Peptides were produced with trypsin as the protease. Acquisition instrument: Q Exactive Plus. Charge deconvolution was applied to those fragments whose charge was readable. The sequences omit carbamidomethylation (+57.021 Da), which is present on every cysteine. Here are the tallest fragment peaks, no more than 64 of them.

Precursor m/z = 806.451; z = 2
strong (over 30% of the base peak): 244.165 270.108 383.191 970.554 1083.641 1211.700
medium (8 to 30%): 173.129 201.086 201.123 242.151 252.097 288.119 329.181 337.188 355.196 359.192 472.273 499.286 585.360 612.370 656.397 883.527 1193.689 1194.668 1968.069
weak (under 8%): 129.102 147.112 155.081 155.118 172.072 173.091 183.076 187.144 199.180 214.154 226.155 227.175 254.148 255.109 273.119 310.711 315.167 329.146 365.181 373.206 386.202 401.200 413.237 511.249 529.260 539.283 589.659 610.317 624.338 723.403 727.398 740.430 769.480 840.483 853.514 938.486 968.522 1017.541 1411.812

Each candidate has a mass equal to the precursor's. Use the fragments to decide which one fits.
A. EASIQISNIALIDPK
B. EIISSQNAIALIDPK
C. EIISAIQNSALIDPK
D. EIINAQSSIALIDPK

A = EASIQISNIALIDPK.

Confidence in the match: 99%
Peak annotations:
y1-H2O+: 129.102
y1+: 147.112
a2+: 173.091
internal SI-CO: 173.129
b2-H2O+: 183.076
internal LI-CO: 199.180
b2+: 201.086
internal SI: 201.123
internal IQ-CO: 214.154
y2-H2O+: 226.155
internal LI: 227.175
internal IQ: 242.151
y2+: 244.165
b3-H2O+: 270.108
b3+: 288.119
internal ISN: 315.167
internal SIQ: 329.181
y3+: 359.192
a4+: 373.206
b4-H2O+: 383.191
internal SNIA: 386.202
b4+: 401.200
internal ALID: 413.237
y4+: 472.273
b5-H2O+: 511.249
b5+: 529.260
y5+: 585.360
b6-H2O+: 624.338
y6+: 656.397
y7+: 769.480
y8+: 883.527
b9-H2O+: 938.486
y9+: 970.554
y10+: 1083.641
y11-H2O+: 1193.689
y11-NH3+: 1194.668
y11+: 1211.700
y13+: 1411.812